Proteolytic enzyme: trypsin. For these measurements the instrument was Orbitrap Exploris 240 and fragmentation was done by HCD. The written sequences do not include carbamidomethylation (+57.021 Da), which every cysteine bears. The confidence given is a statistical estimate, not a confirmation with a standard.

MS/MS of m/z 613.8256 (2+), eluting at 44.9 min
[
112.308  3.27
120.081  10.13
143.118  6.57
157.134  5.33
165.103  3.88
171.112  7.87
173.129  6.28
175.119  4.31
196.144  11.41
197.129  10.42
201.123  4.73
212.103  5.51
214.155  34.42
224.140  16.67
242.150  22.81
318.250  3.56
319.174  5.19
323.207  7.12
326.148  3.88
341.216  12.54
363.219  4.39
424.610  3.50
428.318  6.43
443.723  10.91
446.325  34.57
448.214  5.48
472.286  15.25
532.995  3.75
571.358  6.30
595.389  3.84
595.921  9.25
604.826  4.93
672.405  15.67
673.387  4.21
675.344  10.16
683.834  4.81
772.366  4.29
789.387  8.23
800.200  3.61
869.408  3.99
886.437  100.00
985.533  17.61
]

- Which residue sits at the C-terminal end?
  Residue: arginine (R).

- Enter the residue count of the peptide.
  Residue count: 11.

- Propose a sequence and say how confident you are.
  QLVPNNLESGR [99%]

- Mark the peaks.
  175.119 y(1); 197.129 internal VP; 212.103 internal PN; 214.155 a(2); 224.140 b(2)-H2O; 242.150 b(2); 319.174 y(3); 323.207 b(3)-H2O; 326.148 internal PNN; 341.216 b(3); 443.723 y(8)^2; 448.214 y(4); 604.826 precursor-H2O^2; 675.344 y(6); 772.366 y(7)-NH3; 789.387 y(7); 869.408 y(8)-NH3; 886.437 y(8)

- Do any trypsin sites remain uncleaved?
  Zero.

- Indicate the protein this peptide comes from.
  Uncharacterized protein (EAY07_15825, A0AAW4ALV7, Vibrio anguillarum), residues 80 to 90 (shared; other genes: 2).